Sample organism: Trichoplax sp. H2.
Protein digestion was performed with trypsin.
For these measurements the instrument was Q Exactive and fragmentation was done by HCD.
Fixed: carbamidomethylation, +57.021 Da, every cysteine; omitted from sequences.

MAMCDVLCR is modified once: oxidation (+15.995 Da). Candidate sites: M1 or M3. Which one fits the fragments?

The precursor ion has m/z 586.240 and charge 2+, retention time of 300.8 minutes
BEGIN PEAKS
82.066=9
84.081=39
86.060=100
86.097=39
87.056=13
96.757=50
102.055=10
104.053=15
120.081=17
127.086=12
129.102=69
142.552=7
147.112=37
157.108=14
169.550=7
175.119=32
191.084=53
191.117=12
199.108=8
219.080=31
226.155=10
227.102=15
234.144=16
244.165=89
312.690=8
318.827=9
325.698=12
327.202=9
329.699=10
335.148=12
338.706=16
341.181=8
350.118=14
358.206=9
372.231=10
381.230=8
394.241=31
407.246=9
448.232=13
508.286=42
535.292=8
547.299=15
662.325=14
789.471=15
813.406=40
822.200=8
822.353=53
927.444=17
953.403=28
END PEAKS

ion(s): b2+ at 219.080 and y7+ at 953.403 | fits: M1 | does not fit: M3. The site is M1, that is, M[+15.9949]AMCDVLCR.

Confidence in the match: 99%
What each peak is: 175.119 [y1+] | 335.148 [y2+] | 448.232 [y3+] | 547.299 [y4+] | 662.325 [y5+] | 822.353 [y6+] | 953.403 [y7+] | 219.080 [b2+] | 350.118 [b3+] | 157.108 [y1-H2O+] | 191.084 [a2+] | 86.097 [immonium L/I] | 104.053 [immonium M]